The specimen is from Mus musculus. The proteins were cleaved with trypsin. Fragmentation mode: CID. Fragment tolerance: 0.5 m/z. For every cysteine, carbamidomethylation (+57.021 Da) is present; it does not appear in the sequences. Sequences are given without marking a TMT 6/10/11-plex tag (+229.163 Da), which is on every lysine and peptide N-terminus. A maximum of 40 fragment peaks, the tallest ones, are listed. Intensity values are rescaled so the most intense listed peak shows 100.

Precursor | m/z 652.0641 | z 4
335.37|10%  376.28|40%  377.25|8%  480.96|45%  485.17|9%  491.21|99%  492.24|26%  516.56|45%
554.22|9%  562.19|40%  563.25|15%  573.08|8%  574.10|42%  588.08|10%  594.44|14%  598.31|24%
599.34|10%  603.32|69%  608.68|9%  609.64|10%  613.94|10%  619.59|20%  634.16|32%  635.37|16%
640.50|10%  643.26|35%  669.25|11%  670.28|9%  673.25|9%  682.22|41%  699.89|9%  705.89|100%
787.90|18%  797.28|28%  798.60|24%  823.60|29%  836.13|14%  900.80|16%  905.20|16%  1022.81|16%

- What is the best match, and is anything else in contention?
  * AALLAQYADVT(+79.97)DEEDEADK | 95%

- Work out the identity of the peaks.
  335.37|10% [?]  376.28|40% [y1]  377.25|8% [y1 13C]  480.96|45% [?]  485.17|9% [b3]  491.21|99% [y2]  492.24|26% [y2 13C]  516.56|45% [?]
554.22|9% [?]  562.19|40% [y3]  563.25|15% [y3 13C]  573.08|8% [?]  574.10|42% [b9 2+]  588.08|10% [?]  594.44|14% [?]  598.31|24% [b4]
599.34|10% [b4 13C]  603.32|69% [?]  608.68|9% [?]  609.64|10% [?]  613.94|10% [?]  619.59|20% [?]  634.16|32% [?]  635.37|16% [?]
640.50|10% [?]  643.26|35% [?]  669.25|11% [b5]  670.28|9% [?]  673.25|9% [y4-H2O]  682.22|41% [?]  699.89|9% [?]  705.89|100% [?]
787.90|18% [y11 2+]  797.28|28% [b6]  798.60|24% [?]  823.60|29% [y12 2+]  836.13|14% [b13 2+]  900.80|16% [b14 2+]  905.20|16% [y13 2+]  1022.81|16% [b16 2+]

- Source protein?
  Coiled-coil domain-containing protein 43 (Ccdc43, Q9CR29), residues 127 to 145.